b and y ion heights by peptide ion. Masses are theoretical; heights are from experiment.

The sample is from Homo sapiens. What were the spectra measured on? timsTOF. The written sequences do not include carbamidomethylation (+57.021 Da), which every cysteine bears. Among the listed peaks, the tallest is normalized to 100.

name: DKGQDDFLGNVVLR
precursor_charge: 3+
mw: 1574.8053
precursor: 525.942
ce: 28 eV
productMz: [387.271, 657.404, 659.263, 770.488, 806.332, 919.416, 976.437]
y: [96, 49, 100, 75, 52, 50, 29]
label: ["y3", "y6", "b6", "y7", "b7", "b8", "b9"]

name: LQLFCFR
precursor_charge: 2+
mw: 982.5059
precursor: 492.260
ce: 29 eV
productMz: [242.150, 322.187, 355.234, 482.218, 629.286, 742.370, 870.429]
y: [29, 5, 10, 25, 62, 100, 8]
label: ["b2", "y2", "b3", "y3", "y4", "y5", "y6"]

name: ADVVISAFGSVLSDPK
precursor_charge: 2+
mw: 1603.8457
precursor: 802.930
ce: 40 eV
productMz: [244.166, 286.140, 359.193, 385.208, 446.225, 498.292, 559.309, 585.324, 656.361, 658.377, 745.409, 802.430, 803.430, 860.451, 947.483, 949.499, 1020.536, 1107.568, 1159.636, 1220.652, 1319.721, 1361.695]
y: [75, 82, 52, 37, 22, 12, 27, 36, 10, 22, 26, 72, 38, 23, 35, 46, 61, 100, 12, 30, 17, 9]
label: ["y2", "b3", "y3", "b4", "y4", "b5", "y5", "b6", "b7", "y6", "y7", "y8", "b8", "b9", "b10", "y9", "y10", "y11", "b12", "y12", "y13", "b14"]

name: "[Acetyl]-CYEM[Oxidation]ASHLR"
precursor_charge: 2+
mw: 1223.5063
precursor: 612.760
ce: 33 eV
productMz: [288.203, 366.112, 425.262, 495.154, 583.331, 713.227, 730.366, 859.409, 937.318, 1022.472, 1050.402]
y: [74, 49, 100, 32, 60, 71, 43, 36, 80, 60, 46]
label: ["y2", "b2", "y3", "b3", "y5", "b5", "y6", "y7", "b7", "y8", "b8"]

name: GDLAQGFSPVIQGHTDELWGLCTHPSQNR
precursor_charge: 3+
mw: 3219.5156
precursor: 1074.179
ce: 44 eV
productMz: [286.140, 289.162, 357.177, 485.235, 542.257, 585.278, 601.305, 678.317, 689.325, 738.364, 776.357, 839.412, 933.455, 999.443, 1026.495, 1068.487, 1191.563, 1223.090, 1266.606, 1368.651, 1508.749]
y: [52, 29, 92, 62, 31, 100, 35, 57, 82, 22, 70, 83, 38, 27, 53, 87, 33, 89, 47, 37, 25]
label: ["b3", "y2", "b4", "b5", "b6", "y10 2+", "y5", "y11 2+", "b7", "y6", "b8", "y7", "b18 2+", "y8", "b19 2+", "y18 2+", "b22 2+", "y21 2+", "y22 2+", "y24 2+", "b15"]

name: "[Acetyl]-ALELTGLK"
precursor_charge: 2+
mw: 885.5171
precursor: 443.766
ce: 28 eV
productMz: [317.218, 418.266, 469.266, 531.350, 660.393, 773.477]
y: [54, 57, 32, 50, 100, 55]
label: ["y3", "y4", "b4", "y5", "y6", "y7"]

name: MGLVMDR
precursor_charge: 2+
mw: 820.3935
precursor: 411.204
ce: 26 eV
productMz: [290.146, 302.153, 401.222, 421.186, 520.255, 532.262, 633.339, 690.360]
y: [2, 4, 2, 36, 63, 2, 23, 100]
label: ["y2", "b3", "b4", "y3", "y4", "b5", "y5", "y6"]